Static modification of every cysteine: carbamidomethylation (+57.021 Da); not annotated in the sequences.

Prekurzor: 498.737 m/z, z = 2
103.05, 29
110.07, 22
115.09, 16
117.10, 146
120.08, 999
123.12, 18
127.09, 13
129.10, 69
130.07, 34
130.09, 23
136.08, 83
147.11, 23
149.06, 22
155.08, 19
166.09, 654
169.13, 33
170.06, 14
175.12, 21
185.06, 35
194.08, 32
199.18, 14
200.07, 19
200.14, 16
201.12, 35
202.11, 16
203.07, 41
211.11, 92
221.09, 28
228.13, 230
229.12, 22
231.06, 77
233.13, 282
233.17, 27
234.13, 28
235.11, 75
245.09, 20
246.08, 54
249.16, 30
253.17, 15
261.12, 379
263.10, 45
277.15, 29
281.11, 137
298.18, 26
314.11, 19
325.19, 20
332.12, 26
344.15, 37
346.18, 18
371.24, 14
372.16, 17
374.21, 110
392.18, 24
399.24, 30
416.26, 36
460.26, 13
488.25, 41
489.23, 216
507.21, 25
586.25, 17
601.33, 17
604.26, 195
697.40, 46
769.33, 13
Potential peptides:
* VQPYLDDF - very high
Elemental formula: C47H65N9O15; Calculated monoisotopic mass: 995.4600 Da; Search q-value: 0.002
Peak labels: y1 at 166.09 | y2 at 281.11 | b2 at 228.13 | b3 at 325.19 | b4 at 488.25 | b5 at 601.33 | y2-18 at 263.10 | b2-17 at 211.11 | a2 at 200.14 | a4 at 460.26 | int. LD-28 at 201.12 | int. DD-28 at 203.07 | int. LD at 229.12 | int. DD at 231.06 | int. PY-28 at 233.13 | int. YL-28 at 249.16 | int. PY at 261.12 | int. YL at 277.15 | int. LDD at 344.15 | int. PYL at 374.21 | int. YLD at 392.18 | int. PYLD at 489.23 | int. YLDD at 507.21 | int. PYLDD at 604.26 | immonium F at 120.08 | immonium Y at 136.08 | int. PY-28 M+1 at 234.13

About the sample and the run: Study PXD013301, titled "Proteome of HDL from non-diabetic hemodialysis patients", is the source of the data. Sampled organism(s): Homo sapiens. The sample: material: HDL from plasma; clinical group: healthy control (potential kidney donor). The peptides result from digestion with trypsin. What were the spectra measured on? Q Exactive.